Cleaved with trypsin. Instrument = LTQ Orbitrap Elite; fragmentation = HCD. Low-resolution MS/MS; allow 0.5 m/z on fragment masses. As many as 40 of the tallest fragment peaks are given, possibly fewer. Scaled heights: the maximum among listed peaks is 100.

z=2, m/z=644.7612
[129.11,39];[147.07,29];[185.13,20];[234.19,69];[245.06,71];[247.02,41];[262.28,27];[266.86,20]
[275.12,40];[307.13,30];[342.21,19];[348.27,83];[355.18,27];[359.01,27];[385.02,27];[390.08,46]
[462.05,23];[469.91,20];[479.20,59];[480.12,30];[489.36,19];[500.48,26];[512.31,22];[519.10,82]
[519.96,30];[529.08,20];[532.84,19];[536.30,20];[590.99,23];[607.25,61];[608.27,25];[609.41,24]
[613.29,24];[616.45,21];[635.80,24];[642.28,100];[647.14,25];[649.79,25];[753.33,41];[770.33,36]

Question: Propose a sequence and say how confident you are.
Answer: [-17.0265]-QYDEQYMNSK (confident)

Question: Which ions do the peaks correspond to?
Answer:
y1-H2O 129.11
y1 147.07
y2 234.19
a2 247.02
b2 275.12
y3 348.27
b3 390.08
y4 479.20
b4 519.10
b4 M+1 519.96
prec-H2O++ 635.80
y5 642.28
b5 647.14
y6 770.33